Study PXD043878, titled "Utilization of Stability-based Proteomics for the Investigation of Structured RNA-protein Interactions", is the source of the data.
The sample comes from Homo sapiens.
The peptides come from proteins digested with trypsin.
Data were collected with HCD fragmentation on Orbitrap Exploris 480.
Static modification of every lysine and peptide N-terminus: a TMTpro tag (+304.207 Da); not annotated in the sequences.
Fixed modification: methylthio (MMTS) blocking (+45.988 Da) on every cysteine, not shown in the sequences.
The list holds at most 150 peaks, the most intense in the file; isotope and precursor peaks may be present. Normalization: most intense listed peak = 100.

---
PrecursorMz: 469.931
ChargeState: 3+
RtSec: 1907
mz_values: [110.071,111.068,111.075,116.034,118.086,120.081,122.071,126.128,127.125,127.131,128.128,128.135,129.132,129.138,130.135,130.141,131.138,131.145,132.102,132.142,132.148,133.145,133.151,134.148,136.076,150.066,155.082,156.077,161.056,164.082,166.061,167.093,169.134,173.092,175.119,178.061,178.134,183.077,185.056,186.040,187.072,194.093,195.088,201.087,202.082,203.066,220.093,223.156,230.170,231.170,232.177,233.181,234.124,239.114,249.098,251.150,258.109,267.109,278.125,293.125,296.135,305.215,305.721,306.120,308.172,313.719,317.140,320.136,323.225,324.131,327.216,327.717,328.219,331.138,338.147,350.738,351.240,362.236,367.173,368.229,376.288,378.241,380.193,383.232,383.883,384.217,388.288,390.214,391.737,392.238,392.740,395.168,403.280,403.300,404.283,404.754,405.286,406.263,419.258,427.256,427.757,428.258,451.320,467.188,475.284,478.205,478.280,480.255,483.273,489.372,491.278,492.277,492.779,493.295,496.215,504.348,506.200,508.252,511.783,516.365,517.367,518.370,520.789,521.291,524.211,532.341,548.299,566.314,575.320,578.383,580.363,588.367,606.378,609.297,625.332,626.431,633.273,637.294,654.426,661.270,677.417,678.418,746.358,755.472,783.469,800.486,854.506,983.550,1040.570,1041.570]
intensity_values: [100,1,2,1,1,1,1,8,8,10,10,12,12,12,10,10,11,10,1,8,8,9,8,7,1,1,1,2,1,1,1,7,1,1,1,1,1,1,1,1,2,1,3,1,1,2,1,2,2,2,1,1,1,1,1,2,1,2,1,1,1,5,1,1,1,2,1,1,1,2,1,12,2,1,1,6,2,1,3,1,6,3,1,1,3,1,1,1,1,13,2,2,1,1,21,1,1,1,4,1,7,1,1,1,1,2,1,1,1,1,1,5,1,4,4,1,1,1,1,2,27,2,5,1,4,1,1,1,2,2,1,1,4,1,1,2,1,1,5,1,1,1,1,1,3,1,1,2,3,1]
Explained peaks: 118.086 [y_1 +V] | 231.170 [y_2 +I] | 368.229 [y_3 +H] | 625.332 [y_6 +AEG] | 404.283 [b_1 +V] | 517.367 [b_2 +L] | 654.426 [b_3 +H] | 327.717 [b_3^2+] | 783.469 [b_4 +E] | 392.238 [b_4^2+] | 854.506 [b_5 +A] | 427.757 [b_5^2+] | 983.550 [b_6 +E] | 492.277 [b_6^2+] | 1040.570 [b_7 +G] | 520.789 [b_7^2+] | 383.232 [b_4-H2O^2+] | 483.273 [b_6-H2O^2+] | 511.783 [b_7-H2O^2+] | 376.288 [a_1] | 489.372 [a_2] | 626.431 [a_3] | 755.472 [a_4] | 167.093 [GH-CO internal] | 173.092 [EA-CO internal] | 183.077 [EA-H2O internal] | 187.072 [EG internal] | 195.088 [GH internal] | 201.087 [EA internal] | 223.156 [LH-CO internal] | 239.114 [HE-CO internal] | 249.098 [HE-H2O internal] | 251.150 [LH internal] | 258.109 [AEG internal] | 267.109 [HE internal] | 306.120 [EGH-H2O internal] | 308.172 [GHI internal] | 320.136 [HEA-H2O internal] | 324.131 [EGH internal] | 338.147 [HEA internal] | 380.193 [LHE internal] | 395.168 [AEGH internal] | 467.188 [HEAE internal] | 110.071 [H immonium] | 305.215 [intact tag] | 126.128 [tag reporter] | 127.125 [tag reporter] | 127.131 [tag reporter] | 128.128 [tag reporter] | 128.135 [tag reporter] | 129.132 [tag reporter] | 129.138 [tag reporter] | 130.135 [tag reporter] | 130.141 [tag reporter] | 131.138 [tag reporter] | 131.145 [tag reporter] | 132.142 [tag reporter] | 132.148 [tag reporter] | 133.145 [tag reporter] | 133.151 [tag reporter] | 134.148 [tag reporter] | 111.075 [H immonium isotope] | 328.219 [b_3^2+ isotope] | 392.740 [b_4^2+ isotope] | 405.286 [b_1 isotope] | 428.258 [b_5^2+ isotope] | 492.779 [b_6^2+ isotope] | 518.370 [b_2 isotope] | 521.291 [b_7^2+ isotope] | 1041.570 [b_7 isotope]
Proposed peptide: VLHEAEGHIV [confident, 99%]
PTMs: only the fixed ones; Calculated monoisotopic mass: 1406.7843 Da; Precursor neutral mass: 1406.771 Da; Peptide ends: one end was not made by the enzyme